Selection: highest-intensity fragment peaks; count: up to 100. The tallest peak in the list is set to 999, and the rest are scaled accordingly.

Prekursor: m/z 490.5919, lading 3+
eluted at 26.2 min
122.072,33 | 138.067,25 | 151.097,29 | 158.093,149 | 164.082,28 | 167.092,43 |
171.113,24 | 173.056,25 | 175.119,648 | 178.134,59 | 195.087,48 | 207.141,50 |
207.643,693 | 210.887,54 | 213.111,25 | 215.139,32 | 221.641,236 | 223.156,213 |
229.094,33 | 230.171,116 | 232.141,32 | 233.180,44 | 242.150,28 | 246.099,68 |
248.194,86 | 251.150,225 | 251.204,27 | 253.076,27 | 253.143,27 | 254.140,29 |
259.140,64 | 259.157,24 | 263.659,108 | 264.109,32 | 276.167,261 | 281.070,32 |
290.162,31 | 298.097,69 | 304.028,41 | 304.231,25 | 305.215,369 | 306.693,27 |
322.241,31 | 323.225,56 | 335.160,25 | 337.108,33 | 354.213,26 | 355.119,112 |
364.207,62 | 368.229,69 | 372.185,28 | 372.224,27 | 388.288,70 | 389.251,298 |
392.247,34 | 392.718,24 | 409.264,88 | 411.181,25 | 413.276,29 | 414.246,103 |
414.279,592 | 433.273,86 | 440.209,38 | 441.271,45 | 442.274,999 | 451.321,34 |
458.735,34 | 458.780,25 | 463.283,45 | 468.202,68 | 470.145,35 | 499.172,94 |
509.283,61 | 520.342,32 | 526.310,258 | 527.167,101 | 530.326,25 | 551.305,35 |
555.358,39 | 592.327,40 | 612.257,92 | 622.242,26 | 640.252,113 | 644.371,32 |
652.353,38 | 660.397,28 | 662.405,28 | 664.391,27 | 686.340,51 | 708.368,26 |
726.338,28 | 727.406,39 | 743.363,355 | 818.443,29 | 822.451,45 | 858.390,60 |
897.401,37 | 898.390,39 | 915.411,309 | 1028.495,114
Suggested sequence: [TMTpro]-HIGDGC[Carbamidomethyl]HLTR
Match confidence: very strong
Also possible: none close
Mods: a TMTpro tag on the N-terminus and carbamidomethylation on C6
Elemental formula: C55[13C]7H101N19[15N]2O18S
Monoisotopic mass: 1468.7530 Da
Backbone bonds with an ion: 9 of 9
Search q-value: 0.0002
Protein: Thiol S-methyltransferase TMT1B (Tmt1b, Q562C4)
Residues: 197-206
Species: Rattus norvegicus
Precursor neutral mass: 1468.754 Da
Order not shown by the fragments: none
Explained peaks:
- 158.093: y1-NH3
- 171.113: int IG
- 173.056: int GD
- 175.119: y1
- 215.139: int LT
- 221.641: b1(2+)
- 223.156: int HL-CO
- 251.150: int HL
- 259.140: y2-NH3
- 263.659: y4(2+)
- 276.167: y2
- 298.097: int C[Carbamidomethyl]H
- 305.215: cleaved tag
- 306.693: b3(2+)
- 335.160: y5-NH3(2+)
- 355.119: int GC[Carbamidomethyl]H
- 364.207: b4(2+)
- 372.185: y6(2+)
- 372.224: y3-NH3
- 389.251: y3
- 392.718: b5(2+)
- 411.181: int C[Carbamidomethyl]HL
- 414.279: a1
- 442.274: b1
- 468.202: int GC[Carbamidomethyl]HL
- 470.145: int DGC[Carbamidomethyl]H
- 509.283: y4-NH3
- 526.310: y4
- 555.358: b2
- 686.340: y5
- 726.338: y6-NH3
- 727.406: b4
- 743.363: y6
- 858.390: y7
- 897.401: y8-H2O
- 898.390: y8-NH3
- 915.411: y8
- 1028.495: y9

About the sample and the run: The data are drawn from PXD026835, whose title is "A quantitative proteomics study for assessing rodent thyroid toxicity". The biological material was derived from Rattus norvegicus. Conditions of this sample: strain: Wistar (RjHan:WI), male; material: liver; fraction: 1. Proteolytic enzyme: trypsin. Instrument and fragmentation method: Q Exactive HF, HCD.